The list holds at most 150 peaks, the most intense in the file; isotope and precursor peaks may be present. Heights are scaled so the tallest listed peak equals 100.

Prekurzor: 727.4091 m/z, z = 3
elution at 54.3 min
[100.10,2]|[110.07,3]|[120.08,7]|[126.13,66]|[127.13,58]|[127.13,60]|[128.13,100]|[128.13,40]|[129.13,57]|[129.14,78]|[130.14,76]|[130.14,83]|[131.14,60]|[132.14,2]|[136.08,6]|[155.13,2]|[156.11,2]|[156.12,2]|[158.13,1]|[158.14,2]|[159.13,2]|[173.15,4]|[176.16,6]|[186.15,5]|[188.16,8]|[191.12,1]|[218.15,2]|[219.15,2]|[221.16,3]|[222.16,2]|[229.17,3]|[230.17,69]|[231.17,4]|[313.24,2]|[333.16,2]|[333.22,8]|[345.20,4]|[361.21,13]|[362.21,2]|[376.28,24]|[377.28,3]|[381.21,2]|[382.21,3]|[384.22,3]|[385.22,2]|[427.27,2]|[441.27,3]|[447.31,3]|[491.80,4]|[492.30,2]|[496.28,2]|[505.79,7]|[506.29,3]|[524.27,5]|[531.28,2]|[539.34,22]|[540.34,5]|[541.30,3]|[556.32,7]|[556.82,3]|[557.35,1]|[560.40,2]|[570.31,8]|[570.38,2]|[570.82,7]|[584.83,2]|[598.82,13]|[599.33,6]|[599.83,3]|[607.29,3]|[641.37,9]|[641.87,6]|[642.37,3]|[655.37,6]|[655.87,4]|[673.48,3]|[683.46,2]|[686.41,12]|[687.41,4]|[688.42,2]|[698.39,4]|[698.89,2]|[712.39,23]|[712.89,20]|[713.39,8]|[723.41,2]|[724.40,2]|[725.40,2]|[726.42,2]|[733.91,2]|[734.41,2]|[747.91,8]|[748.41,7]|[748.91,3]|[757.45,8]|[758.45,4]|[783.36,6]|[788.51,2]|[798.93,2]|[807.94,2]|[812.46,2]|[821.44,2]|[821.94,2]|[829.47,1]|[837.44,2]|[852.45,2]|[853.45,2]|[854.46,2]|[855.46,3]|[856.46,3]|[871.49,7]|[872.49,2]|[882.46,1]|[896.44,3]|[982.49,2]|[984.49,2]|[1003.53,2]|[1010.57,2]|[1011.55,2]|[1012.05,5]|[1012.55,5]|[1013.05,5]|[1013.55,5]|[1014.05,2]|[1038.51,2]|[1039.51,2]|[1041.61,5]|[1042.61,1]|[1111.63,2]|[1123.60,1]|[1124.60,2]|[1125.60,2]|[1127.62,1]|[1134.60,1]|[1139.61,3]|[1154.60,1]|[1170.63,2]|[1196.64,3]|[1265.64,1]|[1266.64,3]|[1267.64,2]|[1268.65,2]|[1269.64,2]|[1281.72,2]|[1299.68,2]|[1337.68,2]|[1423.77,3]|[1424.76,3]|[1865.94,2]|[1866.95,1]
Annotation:
376.28  y1 +K(tmt)
539.34  y2 +Y
686.41  y3 +F
757.45  y4 +A
871.49  y5 +N
1170.63  y8 +EGL
1299.68  y9 +E
361.21  b1 +(tmt)-M
524.27  b2 +Y
441.27  b3^2+ +K(tmt)
1010.57  b4 +E
505.79  b4^2+
1139.61  b5 +E
570.31  b5^2+
1196.64  b6 +G
598.82  b6^2+
655.37  b7^2+ +L
1423.77  b8 +N
712.39  b8^2+
747.91  b9^2+ +A
821.44  b10^2+ +F
333.22  a1
496.28  a2
333.16  internal-NAF
120.08  immonium F
136.08  immonium Y
230.17  intact tag
126.13  tag reporter
127.13  tag reporter
127.13  tag reporter
128.13  tag reporter
128.13  tag reporter
129.13  tag reporter
129.14  tag reporter
130.14  tag reporter
130.14  tag reporter
131.14  tag reporter
132.14  tag reporter M+1
231.17  intact tag M+1
362.21  b1 M+1
377.28  y1 M+1
506.29  b4^2+ M+1
540.34  y2 M+1
570.82  b5^2+ M+1
599.33  b6^2+ M+1
599.83  b6^2+ M+2
655.87  b7^2+ M+1
687.41  y3 M+1
688.42  y3 M+2
712.89  b8^2+ M+1
713.39  b8^2+ M+2
748.41  b9^2+ M+1
748.91  b9^2+ M+2
758.45  y4 M+1
821.94  b10^2+ M+1
872.49  y5 M+1
1424.76  b8 M+1
Proposed sequence: (tmt)-MYK(tmt)EEGLNAFYK(tmt) [99%]
Modified residues: a TMT 6/10/11-plex tag on the N-terminus, a TMT 6/10/11-plex tag on K3 and a TMT 6/10/11-plex tag on K12
Formula: C93[13C]12H161N18[15N]3O26S
Calculated monoisotopic mass: 2179.1956 Da
Precursor error: +4.5 ppm
Share of listed intensity explained: 81%
Cleavages seen: 11 of 11
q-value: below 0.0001
Protein: Solute carrier family 25 member 3 (Slc25a3, Q8VEM8)
Residues: 202-213

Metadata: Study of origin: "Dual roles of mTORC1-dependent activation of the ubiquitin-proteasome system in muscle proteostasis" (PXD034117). The biological source of the sample is Mus musculus. Recorded for this sample: material: skeletal muscle. Peptides were generated by digestion with trypsin. The mass spectrometer used for acquisition was Q Exactive HF.